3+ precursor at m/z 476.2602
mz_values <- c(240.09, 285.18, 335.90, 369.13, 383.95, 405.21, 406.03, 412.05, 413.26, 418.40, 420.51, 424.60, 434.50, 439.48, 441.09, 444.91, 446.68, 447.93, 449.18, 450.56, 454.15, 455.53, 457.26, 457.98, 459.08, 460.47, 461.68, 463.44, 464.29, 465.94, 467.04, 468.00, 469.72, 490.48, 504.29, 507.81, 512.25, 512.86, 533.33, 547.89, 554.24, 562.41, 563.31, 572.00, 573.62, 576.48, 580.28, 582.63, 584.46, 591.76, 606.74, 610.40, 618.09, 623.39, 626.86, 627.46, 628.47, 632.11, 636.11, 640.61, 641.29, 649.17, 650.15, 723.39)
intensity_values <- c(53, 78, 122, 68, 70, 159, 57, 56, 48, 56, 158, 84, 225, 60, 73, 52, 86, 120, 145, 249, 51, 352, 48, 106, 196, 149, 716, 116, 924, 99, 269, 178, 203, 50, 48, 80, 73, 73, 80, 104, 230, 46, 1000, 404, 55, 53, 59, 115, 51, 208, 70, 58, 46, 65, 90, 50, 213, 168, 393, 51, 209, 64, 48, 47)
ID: [Carbamidomethyl]-VKQTQDHISSVK
Confidence: 55%
Runners-up: VK[Carbamidomethyl]QTQDHISSVK (prob. 30%)
Precursor neutral mass: 1425.759 Da
Peak labels, taking the likeliest candidate:
mz,ion
285.18,b2
335.90,y6++
447.93,b7++
457.26,y8++
507.81,y9++
533.33,y5
547.89,b9++
572.00,y10++
591.76,b10++
636.11,y11++
641.29,b11++

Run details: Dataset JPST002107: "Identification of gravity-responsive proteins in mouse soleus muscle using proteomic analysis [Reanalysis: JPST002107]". The sample material stems from Mus musculus. The sample: strain: C57BL/6J; material: soleus muscle; treatment: hindlimb unloading. Protease for the digest: trypsin. Run on LTQ Orbitrap Elite. Fragment m/z values are accurate only to about 0.5.